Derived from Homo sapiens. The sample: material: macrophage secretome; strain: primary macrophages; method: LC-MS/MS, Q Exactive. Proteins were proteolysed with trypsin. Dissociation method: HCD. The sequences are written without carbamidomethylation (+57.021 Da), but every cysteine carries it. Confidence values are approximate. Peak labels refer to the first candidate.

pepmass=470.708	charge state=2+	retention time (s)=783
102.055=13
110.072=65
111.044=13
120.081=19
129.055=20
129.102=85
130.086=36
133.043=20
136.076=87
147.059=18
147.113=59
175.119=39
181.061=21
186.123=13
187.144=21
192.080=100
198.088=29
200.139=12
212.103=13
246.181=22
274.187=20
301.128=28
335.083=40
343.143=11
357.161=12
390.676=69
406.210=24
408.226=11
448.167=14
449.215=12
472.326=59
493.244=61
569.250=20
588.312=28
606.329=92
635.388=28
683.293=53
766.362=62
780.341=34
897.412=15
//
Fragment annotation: 147.113 -> y1, 246.181 -> y2, 406.210 -> y3, 493.244 -> y4, 606.329 -> y5, 766.362 -> y6, 335.083 -> b2, 448.167 -> b3, 129.102 -> y1-H2O, 130.086 -> y1-NH3, 588.312 -> y5-H2O, 147.059 -> a1, 133.043 -> immonium C(cam)
Proposed peptide: (carb)-MCLSCVK
P(correct): 0.99
Modified residues: carbamylation on the N-terminus; Chemical formula: C36H65N11O12S3; Theoretical neutral mass: 939.3976 Da; Explained intensity: 40%; Bond coverage: 6 of 6; Protein: Interleukin-1 receptor antagonist protein (IL1RN, P18510); Precursor neutral mass: 939.401 Da; Order taken from the database: none